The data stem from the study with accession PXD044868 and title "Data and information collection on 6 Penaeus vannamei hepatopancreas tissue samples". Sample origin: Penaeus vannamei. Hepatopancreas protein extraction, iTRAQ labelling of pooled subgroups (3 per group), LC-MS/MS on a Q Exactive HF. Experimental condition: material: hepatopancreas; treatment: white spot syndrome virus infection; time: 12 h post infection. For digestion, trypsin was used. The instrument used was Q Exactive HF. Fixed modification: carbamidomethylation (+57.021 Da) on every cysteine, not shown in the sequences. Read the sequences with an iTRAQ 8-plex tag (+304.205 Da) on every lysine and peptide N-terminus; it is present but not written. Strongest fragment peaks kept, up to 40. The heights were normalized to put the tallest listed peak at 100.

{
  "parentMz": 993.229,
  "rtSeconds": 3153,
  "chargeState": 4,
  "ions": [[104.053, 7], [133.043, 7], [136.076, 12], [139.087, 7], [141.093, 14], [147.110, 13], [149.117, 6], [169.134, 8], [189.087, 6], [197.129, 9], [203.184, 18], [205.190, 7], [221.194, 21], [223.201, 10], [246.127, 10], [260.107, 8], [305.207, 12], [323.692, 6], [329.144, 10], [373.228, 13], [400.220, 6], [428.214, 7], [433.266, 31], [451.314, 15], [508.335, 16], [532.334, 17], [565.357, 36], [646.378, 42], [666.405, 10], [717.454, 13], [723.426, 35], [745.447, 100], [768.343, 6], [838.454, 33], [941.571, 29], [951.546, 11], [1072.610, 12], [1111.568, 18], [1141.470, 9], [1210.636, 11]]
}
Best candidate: QVNVPVMTNNDCDSVYGIVGDGVVCIDGTGGK with a sodium ion in place of a proton (+21.982 Da) (unlocalised)
Match probability: 0.40
Also possible: none close
Observed mass: 3968.887 Da
Annotated peaks: imm(M) (104.053), imm(C(cam)) (133.043), imm(Y) (136.076), int(VP-CO) (169.134), int(VP) (197.129), int(VC) (260.107), b1 (433.266), y1 (451.314), y2 (508.335), b2 (532.334), y3 (565.357), b3 (646.378), y4 (666.405), a4 (717.454), y5 (723.426), b4 (745.447), y6 (838.454), b6 (941.571), y7 (951.546), b7 (1072.610), y8 (1111.568), y9 (1210.636)